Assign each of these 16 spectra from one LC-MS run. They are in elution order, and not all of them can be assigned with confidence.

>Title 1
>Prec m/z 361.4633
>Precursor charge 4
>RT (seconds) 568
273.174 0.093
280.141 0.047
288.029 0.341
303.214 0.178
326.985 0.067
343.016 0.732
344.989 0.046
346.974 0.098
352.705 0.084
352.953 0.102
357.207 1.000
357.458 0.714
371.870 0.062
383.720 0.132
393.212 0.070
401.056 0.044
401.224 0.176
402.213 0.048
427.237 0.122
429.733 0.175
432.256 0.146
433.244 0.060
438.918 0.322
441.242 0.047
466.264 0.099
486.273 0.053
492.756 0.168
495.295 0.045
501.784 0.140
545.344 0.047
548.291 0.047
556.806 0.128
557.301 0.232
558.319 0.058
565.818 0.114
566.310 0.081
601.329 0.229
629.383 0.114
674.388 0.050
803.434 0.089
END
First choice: no confident match
Observed mass: 1441.824 Da

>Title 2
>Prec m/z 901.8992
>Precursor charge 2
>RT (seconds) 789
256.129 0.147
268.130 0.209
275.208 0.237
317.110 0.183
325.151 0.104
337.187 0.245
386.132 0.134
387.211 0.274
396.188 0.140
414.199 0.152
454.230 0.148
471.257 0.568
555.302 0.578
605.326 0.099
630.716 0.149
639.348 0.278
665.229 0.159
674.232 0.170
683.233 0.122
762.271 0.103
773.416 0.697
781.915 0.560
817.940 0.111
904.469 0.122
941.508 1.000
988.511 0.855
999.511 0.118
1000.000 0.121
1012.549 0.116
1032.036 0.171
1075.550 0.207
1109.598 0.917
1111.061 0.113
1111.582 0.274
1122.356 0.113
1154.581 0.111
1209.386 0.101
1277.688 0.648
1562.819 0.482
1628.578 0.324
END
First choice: not identified
Observed mass: 1801.784 Da

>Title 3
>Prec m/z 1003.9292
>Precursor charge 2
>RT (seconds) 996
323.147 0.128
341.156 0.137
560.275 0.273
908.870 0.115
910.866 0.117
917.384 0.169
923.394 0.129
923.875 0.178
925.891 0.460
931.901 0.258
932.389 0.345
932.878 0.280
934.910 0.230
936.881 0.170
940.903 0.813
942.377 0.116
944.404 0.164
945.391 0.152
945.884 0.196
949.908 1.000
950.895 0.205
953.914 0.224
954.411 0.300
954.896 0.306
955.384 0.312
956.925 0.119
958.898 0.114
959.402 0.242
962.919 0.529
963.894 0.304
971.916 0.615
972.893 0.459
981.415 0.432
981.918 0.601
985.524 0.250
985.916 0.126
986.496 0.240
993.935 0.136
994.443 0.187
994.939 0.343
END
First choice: no peptide assigned
Observed mass: 2005.844 Da

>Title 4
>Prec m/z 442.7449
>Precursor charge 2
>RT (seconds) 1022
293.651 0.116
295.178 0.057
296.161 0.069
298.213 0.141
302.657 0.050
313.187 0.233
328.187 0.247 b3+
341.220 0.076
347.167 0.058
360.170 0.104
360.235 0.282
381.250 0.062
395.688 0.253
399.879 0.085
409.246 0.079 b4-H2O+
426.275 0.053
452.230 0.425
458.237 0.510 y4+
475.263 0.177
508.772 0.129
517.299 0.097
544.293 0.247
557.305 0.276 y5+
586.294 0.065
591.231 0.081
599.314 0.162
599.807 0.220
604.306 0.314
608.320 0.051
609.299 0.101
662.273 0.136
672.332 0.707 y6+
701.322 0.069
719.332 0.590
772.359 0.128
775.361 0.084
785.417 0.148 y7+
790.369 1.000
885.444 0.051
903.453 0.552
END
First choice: VLDVPGER
How sure: strong, 90%
Modifications: none | Formula: C38H65N11O13 | Source protein: Semialdehyde dehydrogenase family protein (MXAN_2560, Q1D994) | Observed mass: 883.475 Da | Stretches of unproven order: P5-R8
Looks chimeric with: LQALLADEDGRK [z=3] - b3+ 313.19, y3+ 360.24, b4+ 426.28, y4+ 475.26, y5+ 604.31, y6+ 719.33, y7+ 790.37, y8+ 903.45

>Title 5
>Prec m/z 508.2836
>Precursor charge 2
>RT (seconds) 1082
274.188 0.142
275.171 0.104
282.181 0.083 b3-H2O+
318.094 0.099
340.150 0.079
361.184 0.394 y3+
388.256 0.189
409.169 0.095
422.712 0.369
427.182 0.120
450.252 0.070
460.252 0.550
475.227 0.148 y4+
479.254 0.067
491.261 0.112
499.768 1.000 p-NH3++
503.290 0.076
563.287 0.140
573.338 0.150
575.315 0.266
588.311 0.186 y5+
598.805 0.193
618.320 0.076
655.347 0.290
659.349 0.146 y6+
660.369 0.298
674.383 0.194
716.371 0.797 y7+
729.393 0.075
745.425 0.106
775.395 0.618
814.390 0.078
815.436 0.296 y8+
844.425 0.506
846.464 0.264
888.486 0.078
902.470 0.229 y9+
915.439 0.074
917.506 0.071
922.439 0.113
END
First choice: LSVGAINDAR
How sure: strong, 90%
Modifications: none | Formula: C42H74N14O15 | Source protein: Polyketide synthase (MXAN_4527, Q1D3S8) | Observed mass: 1014.553 Da | Stretches of unproven order: D8-R10
Looks chimeric with: VATAVSELAR [z=2] - y5+ 575.32, y6+ 674.38, y7+ 745.43, y8+ 846.46, y9+ 917.51

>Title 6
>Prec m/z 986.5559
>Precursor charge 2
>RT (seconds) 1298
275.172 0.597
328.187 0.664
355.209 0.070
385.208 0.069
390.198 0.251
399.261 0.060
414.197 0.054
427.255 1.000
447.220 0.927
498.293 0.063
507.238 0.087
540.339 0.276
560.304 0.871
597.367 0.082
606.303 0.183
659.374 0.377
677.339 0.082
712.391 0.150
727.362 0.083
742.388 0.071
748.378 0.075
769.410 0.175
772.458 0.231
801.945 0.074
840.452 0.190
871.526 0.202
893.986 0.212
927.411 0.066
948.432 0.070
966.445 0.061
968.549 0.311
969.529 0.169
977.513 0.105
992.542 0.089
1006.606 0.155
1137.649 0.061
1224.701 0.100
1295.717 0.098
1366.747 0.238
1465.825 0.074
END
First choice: unidentified
Observed mass: 1971.097 Da

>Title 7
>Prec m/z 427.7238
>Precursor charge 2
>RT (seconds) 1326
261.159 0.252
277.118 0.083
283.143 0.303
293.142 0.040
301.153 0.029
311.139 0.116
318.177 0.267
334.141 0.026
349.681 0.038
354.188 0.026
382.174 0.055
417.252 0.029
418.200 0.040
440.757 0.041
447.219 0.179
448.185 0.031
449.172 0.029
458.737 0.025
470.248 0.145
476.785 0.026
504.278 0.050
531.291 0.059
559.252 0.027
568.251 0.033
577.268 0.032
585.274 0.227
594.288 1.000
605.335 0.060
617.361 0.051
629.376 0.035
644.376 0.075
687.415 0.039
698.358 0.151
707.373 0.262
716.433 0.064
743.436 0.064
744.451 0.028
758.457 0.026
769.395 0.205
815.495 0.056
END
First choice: none found
Observed mass: 853.433 Da

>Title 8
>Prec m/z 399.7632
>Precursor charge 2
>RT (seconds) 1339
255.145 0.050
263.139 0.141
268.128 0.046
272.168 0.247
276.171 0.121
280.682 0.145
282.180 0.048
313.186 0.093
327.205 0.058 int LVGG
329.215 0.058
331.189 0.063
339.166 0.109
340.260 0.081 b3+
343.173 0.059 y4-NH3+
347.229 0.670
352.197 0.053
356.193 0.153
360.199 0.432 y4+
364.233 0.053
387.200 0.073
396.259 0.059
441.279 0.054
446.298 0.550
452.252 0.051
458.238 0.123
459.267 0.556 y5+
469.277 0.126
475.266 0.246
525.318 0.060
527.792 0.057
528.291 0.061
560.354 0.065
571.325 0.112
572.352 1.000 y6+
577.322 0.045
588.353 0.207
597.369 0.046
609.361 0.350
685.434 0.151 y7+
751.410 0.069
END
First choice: LLLVGGAR
How sure: strong, 90%
Modifications: none | Formula: C36H67N11O9 | Source protein: WD domain G-beta repeat/PBS lyase HEAT-like repeat protein (MXAN_0142, Q1DFZ8) | Observed mass: 797.512 Da | Stretches of unproven order: G5-R8
Looks chimeric with: FKAQIYVLSK [z=3] - b2+ 276.17, y3+ 347.23, y4+ 446.30, b4+ 475.27, b5+ 588.35, y5+ 609.36, b6+ 751.41

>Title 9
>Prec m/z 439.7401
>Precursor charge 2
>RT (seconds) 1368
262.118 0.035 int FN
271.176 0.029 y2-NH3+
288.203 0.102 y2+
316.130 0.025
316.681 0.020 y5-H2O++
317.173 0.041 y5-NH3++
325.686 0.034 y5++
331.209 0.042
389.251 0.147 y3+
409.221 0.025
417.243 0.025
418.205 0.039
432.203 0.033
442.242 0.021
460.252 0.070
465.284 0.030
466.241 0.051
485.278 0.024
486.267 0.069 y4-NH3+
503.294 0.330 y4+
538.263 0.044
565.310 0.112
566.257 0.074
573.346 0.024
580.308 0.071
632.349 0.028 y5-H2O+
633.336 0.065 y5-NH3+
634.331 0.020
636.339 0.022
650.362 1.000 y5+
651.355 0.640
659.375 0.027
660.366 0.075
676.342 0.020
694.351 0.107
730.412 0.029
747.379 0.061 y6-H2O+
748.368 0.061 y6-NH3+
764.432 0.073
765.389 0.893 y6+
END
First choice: LDFNTLR
How sure: strong, 95%
Modifications: none | Formula: C39H63N11O12 | Source protein: Uncharacterized protein (MXAN_3776, Q1D5W5) | Observed mass: 877.466 Da | Stretches of unproven order: L6-R7

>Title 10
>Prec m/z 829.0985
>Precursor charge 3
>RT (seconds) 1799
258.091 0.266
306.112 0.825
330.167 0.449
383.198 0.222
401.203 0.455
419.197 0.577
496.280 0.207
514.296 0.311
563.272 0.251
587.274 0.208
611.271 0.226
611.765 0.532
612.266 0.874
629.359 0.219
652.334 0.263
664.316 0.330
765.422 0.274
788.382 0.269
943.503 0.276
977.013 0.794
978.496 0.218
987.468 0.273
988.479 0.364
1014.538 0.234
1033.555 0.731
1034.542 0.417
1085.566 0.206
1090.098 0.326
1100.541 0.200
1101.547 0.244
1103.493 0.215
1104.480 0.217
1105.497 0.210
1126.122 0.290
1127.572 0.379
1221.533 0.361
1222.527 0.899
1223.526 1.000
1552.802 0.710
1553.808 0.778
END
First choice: unassigned
Observed mass: 2484.274 Da

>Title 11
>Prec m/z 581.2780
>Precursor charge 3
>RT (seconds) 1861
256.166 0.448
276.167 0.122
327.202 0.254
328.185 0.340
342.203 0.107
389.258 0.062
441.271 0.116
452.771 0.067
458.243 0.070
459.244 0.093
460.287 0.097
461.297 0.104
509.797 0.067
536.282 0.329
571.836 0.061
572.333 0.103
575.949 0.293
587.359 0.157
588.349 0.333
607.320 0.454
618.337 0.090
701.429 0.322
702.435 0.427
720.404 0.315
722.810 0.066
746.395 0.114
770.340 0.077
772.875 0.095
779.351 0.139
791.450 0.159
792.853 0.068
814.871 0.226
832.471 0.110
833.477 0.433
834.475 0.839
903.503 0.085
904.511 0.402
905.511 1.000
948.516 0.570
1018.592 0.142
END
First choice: no peptide assigned
Observed mass: 1740.812 Da
Part of the spectrum fits: AAIAMIQALTR [z=2] - b3+ 256.17, y2+ 276.17, b4+ 327.20, b5+ 458.24, y4+ 460.29, y5+ 588.35, y6+ 701.43, y7+ 832.47, y8+ 903.50

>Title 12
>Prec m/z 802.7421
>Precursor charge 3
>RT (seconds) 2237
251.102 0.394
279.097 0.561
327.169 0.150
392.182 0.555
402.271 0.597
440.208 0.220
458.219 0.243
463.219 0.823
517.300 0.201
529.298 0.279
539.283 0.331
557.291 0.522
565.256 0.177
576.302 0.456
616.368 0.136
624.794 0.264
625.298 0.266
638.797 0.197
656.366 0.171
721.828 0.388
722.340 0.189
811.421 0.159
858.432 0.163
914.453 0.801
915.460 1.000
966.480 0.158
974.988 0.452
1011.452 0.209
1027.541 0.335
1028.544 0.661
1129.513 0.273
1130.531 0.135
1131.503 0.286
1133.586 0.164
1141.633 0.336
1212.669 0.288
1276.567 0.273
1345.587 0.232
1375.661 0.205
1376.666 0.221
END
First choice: unknown
Observed mass: 2405.204 Da
Part of the spectrum fits: DYLALIGDAVDNVPK [z=2] - b2+ 279.10, b3+ 392.18, b4+ 463.22, b5+ 576.30, y9+ 914.45, y10+ 1027.54

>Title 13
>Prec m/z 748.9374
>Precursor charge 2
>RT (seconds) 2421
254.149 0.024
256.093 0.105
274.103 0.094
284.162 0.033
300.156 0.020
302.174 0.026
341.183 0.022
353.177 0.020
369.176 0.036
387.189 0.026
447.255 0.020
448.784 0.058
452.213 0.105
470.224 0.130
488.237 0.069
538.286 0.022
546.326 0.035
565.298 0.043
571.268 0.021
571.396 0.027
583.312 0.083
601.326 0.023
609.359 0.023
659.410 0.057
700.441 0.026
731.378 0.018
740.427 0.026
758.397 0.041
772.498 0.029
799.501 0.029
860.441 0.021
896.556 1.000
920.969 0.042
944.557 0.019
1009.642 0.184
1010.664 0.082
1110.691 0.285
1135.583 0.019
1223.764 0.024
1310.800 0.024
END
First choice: unknown
Observed mass: 1495.860 Da

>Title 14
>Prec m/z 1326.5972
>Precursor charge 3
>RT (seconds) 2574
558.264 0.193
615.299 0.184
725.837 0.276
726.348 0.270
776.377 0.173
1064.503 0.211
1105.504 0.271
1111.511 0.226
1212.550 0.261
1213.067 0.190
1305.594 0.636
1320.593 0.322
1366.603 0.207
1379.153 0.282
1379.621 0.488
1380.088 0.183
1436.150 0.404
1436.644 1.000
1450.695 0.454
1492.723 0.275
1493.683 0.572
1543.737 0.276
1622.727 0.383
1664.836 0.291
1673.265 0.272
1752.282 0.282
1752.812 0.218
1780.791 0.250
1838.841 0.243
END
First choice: not identified
Observed mass: 3976.770 Da

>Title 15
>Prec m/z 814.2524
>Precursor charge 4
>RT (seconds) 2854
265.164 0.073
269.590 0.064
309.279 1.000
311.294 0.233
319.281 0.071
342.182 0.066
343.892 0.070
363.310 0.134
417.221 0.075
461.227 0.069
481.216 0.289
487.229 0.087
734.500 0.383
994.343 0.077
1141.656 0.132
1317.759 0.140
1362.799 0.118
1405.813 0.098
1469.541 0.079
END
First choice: no peptide assigned
Observed mass: 3252.980 Da

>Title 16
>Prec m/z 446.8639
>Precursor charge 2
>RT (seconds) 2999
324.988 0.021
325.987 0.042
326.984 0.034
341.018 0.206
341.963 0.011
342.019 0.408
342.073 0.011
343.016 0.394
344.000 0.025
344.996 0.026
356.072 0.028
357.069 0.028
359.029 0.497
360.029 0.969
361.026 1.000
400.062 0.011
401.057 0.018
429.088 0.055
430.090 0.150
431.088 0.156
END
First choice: unassigned
Observed mass: 891.713 Da

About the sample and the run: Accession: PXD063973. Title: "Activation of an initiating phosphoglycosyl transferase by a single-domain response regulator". Taxonomy: Myxococcus xanthus DK 1622. Sample conditions: strain: DK1622 background; material: cells. The digestion used trypsin. Fragmentation was carried out by HCD, with Orbitrap Exploris 480 as the instrument.